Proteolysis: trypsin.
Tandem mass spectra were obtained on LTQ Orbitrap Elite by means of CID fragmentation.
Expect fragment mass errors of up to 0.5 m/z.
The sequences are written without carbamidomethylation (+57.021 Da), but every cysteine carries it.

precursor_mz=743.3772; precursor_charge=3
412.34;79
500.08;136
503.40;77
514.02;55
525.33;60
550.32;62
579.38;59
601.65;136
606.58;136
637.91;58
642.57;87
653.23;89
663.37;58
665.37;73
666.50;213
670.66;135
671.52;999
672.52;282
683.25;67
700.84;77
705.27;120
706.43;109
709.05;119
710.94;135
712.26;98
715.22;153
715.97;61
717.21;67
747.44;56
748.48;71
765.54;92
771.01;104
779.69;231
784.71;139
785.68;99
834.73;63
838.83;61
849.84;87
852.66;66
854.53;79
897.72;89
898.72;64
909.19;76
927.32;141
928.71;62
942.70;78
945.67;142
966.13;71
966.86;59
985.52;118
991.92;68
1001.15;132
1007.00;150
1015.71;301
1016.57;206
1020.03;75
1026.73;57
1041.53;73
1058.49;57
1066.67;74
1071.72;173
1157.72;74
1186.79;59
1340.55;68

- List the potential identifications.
  PTTTCQQQKEELLPAQDIK [almost certain]

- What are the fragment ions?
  {"503.40": "y4", "514.02": "y9 2+", "642.57": "y11 2+", "666.50": "b11 2+", "671.52": "y6", "672.52": "y6 13C", "779.69": "b13 2+", "784.71": "y7", "834.73": "y14 2+", "897.72": "y8", "898.72": "y8 13C", "945.67": "b8", "1015.71": "y17 2+", "1026.73": "y9"}

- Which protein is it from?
  Complement factor B (CFB, P00751), residues 611 to 629.